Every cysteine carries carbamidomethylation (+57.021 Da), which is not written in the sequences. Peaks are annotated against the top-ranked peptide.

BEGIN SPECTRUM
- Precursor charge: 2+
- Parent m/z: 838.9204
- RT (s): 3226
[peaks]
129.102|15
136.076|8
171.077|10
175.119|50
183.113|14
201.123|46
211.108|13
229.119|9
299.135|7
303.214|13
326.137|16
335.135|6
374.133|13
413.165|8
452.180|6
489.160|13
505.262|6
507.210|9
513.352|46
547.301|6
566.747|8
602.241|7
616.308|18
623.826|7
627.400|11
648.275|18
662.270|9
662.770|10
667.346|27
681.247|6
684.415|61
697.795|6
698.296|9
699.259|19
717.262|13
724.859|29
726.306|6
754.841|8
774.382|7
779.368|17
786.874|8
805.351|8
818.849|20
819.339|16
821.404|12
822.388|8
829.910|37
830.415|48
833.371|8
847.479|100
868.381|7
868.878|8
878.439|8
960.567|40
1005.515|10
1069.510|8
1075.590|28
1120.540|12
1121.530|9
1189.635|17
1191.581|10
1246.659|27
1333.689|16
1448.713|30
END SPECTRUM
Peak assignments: y1 +R (175.119), y2 +K (303.214), y4 +PI (513.352), y5 +N (627.400), y6 +G (684.415), y7 +Y (847.479), y8 +I (960.567), y9 +D (1075.590), y10 +N (1189.635), y11 +G (1246.659), y11²⁺ (623.826), y12 +S (1333.689), y12²⁺ (667.346), y13 +D (1448.713), y13²⁺ (724.859), b2 +EV (229.119), b6 (602.241), b7 +D (717.262), b2-H2O (211.108), b3-H2O (326.137), b4-H2O (413.165), b7-H2O (699.259), a2 (201.123), prec-H2O²⁺ (829.910), int(YGN) (335.135), int(DSGN) (374.133), imm. Y (136.076), prec-H2O²⁺ isotope (830.415)
Proposed peptide: EVDSGNDIYGNPIKR, confident, 99%
PTMs: none
Share of listed intensity explained: 67%
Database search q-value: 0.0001
Protein: Metalloproteinase inhibitor 2 (TIMP2, P16035)
Organism: Homo sapiens
Order not shown by the fragments: E1-V2, P12-I13

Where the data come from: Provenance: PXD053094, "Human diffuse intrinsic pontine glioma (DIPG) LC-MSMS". The sample was prepared from Homo sapiens. Sample details: material: anti-Flag immunoprecipitate from whole-cell lysate; extract: Flag affinity pull-down, SDS-PAGE gel bands. Proteins were digested with trypsin. Acquired on Q Exactive HF with HCD.